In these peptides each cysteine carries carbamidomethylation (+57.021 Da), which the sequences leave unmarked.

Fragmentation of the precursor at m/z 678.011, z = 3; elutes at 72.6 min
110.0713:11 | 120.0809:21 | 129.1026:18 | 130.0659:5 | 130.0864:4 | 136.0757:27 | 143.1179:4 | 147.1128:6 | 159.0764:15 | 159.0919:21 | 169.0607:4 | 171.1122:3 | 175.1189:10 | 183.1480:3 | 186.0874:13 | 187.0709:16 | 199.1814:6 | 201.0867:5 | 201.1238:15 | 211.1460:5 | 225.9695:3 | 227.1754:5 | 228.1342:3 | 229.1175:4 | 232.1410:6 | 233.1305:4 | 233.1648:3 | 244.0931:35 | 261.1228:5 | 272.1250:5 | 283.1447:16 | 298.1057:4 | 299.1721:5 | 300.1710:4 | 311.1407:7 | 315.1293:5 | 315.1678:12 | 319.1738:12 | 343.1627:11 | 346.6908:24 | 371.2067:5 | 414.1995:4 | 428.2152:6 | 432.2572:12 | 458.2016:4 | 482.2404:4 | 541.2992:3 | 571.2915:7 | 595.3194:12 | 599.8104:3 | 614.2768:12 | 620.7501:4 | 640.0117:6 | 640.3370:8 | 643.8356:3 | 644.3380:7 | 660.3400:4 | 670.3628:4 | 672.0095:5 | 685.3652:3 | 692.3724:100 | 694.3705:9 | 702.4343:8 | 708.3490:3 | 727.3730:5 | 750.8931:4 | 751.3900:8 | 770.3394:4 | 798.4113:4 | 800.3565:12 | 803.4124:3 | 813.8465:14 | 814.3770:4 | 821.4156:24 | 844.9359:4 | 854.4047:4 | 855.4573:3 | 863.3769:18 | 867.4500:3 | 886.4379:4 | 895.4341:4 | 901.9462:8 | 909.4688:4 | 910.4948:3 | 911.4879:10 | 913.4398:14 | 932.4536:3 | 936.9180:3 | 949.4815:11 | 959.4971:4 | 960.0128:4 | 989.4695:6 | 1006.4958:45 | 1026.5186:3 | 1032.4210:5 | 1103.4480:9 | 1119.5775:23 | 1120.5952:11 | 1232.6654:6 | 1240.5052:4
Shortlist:
* DAGVAEAWLLGQEPYLSGR, firm, 99%
Modifications: none; Calculated monoisotopic mass: 2031.0062 Da; Explained intensity: 64%; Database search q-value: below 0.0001; Stretches of unproven order: D1-A2, E6-A7
Peaks accounted for: y1 = 175.1189, y2 = 232.1410, y3 = 319.1738, y4 = 432.2572, y5 = 595.3194, y6 = 692.3724, y6++ = 346.6908, y7 = 821.4156, y8 = 949.4815, y9 = 1006.4958, y10 = 1119.5775, y11 = 1232.6654, b2 = 187.0709, b3 = 244.0931, b4 = 343.1627, b5 = 414.1995, b7 = 614.2768, b8 = 800.3565, b9 = 913.4398, b10 = 1026.5186, y7-H2O = 803.4124, y8-NH3 = 932.4536, y9-NH3 = 989.4695, b2-H2O = 169.0607, b9-H2O = 895.4341, a2 = 159.0764, a4 = 315.1678, parent-H2O+++ = 672.0095, int. VA-CO = 143.1179, int. VA = 171.1122, int. GQ = 186.0874, int. LL-CO = 199.1814, int. AE = 201.0867, int. LS = 201.1238, int. LL = 227.1754, int. AGV = 228.1342, int. PY-CO = 233.1305, int. PY = 261.1228, int. AEA = 272.1250, int. LGQ = 299.1721, int. WL = 300.1710, int. GQE = 315.1293, int. AWL = 371.2067, int. LGQE = 428.2152, int. AEAW = 458.2016, Y immonium = 136.0757, W immonium = 159.0919

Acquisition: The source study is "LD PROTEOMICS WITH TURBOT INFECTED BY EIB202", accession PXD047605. Derived from Scophthalmus maximus. Recorded for this sample: material: liver lipid droplets; time: 48 hours post-injection; treatment: PBS injection (control). The protein sample was treated with trypsin for digestion. Data were collected with HCD fragmentation on Q Exactive HF.